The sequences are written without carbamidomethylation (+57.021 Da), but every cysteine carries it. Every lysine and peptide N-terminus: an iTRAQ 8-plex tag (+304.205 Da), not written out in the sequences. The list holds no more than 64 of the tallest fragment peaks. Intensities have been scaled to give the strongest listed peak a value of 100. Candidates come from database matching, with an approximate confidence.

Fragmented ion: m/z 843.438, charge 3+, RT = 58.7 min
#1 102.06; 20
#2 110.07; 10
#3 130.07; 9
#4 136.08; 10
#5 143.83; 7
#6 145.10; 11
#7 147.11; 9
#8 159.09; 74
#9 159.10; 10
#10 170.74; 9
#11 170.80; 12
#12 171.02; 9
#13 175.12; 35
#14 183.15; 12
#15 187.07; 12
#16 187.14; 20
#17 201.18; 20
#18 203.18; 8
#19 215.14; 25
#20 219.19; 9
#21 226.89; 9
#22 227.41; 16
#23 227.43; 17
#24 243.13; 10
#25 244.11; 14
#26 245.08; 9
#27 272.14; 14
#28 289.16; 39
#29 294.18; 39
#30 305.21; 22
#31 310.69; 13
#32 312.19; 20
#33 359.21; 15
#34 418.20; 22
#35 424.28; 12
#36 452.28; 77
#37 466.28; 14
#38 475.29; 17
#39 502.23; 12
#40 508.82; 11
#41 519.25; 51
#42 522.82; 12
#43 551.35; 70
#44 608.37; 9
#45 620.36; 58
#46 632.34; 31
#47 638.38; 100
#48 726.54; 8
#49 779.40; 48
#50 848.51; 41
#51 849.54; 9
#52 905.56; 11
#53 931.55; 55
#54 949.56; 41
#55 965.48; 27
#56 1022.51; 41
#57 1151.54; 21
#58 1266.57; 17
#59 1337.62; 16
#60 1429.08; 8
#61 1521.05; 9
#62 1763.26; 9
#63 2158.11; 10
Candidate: FVSPLTLEADEGWFITENR
How sure: 99%
PTMs: only the fixed ones | Calculated mass: 2527.2902 Da | Bonds covered: 16 of 18 | Residues the ladder does not order: P4-L5, L7-E8
Assignments: 175.12 = y1 +R | 289.16 = y2 +N | 418.20 = y3 +E | 519.25 = y4 +T | 632.34 = y5 +I | 779.40 = y6 +F | 965.48 = y7 +W | 1022.51 = y8 +G | 1151.54 = y9 +E | 1266.57 = y10 +D | 1337.62 = y11 +A | 452.28 = b1 +F | 551.35 = b2 +V | 638.38 = b3 +S | 848.51 = b5 +PL | 949.56 = b6 +T | 272.14 = y2-NH3 | 502.23 = y4-NH3 | 620.36 = b3-H2O | 931.55 = b6-H2O | 424.28 = a1 | 187.07 = int. AD | 187.14 = int. LT-CO | 215.14 = int. LT | 243.13 = int. LE | 244.11 = int. GW | 245.08 = int. DE | 294.18 = int. PLT-H2O | 312.19 = int. PLT | 102.06 = Imm-E | 159.09 = Imm-W

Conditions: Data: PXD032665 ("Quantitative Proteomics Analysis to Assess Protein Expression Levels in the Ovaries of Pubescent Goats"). The sample comes from Capra hircus. Conditions of this sample: strain: Anhui white goat; material: ovary; itraq mix: prepubertal and pubertal ovaries. Proteolysis was carried out with trypsin. Data acquired on Q Exactive HF.